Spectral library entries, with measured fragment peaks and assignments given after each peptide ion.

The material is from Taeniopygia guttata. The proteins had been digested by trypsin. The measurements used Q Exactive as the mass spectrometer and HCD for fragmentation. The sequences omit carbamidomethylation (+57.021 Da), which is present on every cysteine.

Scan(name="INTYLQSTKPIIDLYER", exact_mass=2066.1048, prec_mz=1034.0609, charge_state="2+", data={147.112: 7, 171.112: 3, 175.119: (30, "y1+"), 183.113: 3, 185.165: 3, 188.103: (3, "internal NT-CO"), 195.149: 11, 198.087: (3, "internal NT-H2O"), 199.180: (6, "internal II-CO"), 201.123: 3, 216.097: (10, "internal NT"), 227.174: (6, "internal II"), 228.134: (24, "b2+"), 230.150: (3, "internal TK"), 242.149: (6, "internal LQ"), 249.160: (3, "internal YL-CO"), 265.118: (9, "internal TY"), 277.154: (3, "internal YL"), 304.161: (5, "y2+"), 311.171: (17, "b3-H2O+"), 329.182: (33, "b3+"), 361.149: (3, "internal NTY-H2O"), 378.201: (6, "internal TYL"), 379.162: (12, "internal NTY"), 405.215: (6, "internal YLQ"), 445.238: (3, "internal QSTK"), 446.240: 5, 447.227: 3, 464.250: (9, "a4+"), 467.220: (5, "y3+"), 474.234: (17, "b4-H2O+"), 475.222: (5, "b4-NH3+"), 492.245: (25, "b4+"), 580.309: (42, "y4+"), 588.305: (6, "b5-NH3+"), 603.285: 3, 605.323: (9, "b5+"), 620.298: 6, 662.321: 3, 695.343: (10, "y5+"), 733.385: (9, "b6+"), 788.445: (3, "y13++"), 788.934: 3, 808.417: (10, "y6+"), 820.406: 3, 869.965: (3, "y14++"), 920.494: (3, "y15++"), 921.484: 6, 977.514: (7, "y16++"), 983.005: 3, 1015.546: 3, 1016.501: 3, 1018.557: (100, "y8+"), 1025.574: 4, 1146.648: (25, "y9+"), 1247.704: (26, "y10+"), 1334.729: (51, "y11+"), 1445.772: (12, "y12-NH3+"), 1446.753: 6, 1451.627: 3, 1462.792: (36, "y12+"), 1487.781: 7, 1575.870: (24, "y13+"), 1673.755: 7})
Certainty: almost certain